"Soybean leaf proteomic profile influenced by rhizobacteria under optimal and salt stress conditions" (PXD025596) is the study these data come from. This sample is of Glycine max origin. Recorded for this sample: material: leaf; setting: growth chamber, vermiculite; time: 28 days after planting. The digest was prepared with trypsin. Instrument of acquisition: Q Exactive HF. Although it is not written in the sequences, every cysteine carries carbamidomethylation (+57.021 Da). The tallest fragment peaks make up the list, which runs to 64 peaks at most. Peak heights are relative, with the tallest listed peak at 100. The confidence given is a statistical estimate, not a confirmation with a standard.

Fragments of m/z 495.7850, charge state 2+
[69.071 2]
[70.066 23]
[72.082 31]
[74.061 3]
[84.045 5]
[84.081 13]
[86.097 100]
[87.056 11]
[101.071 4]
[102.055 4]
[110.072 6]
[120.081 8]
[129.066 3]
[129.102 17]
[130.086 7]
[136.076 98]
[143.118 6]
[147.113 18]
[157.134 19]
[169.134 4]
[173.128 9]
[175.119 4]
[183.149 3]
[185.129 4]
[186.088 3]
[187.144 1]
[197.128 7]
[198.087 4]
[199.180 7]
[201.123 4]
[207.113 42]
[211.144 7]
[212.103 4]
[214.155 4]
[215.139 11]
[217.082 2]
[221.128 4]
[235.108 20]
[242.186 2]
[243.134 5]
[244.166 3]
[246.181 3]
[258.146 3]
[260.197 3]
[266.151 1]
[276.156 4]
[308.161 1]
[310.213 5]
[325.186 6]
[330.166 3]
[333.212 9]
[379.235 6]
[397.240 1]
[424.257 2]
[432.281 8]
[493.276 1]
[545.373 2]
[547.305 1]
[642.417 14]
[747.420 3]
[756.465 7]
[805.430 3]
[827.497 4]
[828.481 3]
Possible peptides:
#1 YANPLVSVK, probability 99%
PTMs: none
Precursor error: +0.9 ppm
Intensity explained: 72%
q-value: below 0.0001
Protein's organism: Glycine max
Precursor neutral mass: 989.555 Da
Marked peaks: {"immonium P": 70.07, "immonium V": 72.08, "immonium K-NH3": 84.08, "immonium L/I": 86.10, "immonium N": 87.06, "y(1)-H2O": 129.10, "y(1)-NH3": 130.09, "immonium Y": 136.08, "y(1)": 147.11, "internal-PL-CO": 183.15, "internal-AN": 186.09, "a(2)": 207.11, "internal-PL": 211.14, "internal-NP": 212.10, "b(2)": 235.11, "y(2)": 246.18, "internal-PLV": 310.21, "internal-NPL": 325.19, "y(3)": 333.21, "internal-NPLV": 424.26, "y(4)": 432.28, "y(6)": 642.42, "y(7)": 756.47, "y(8)": 827.50}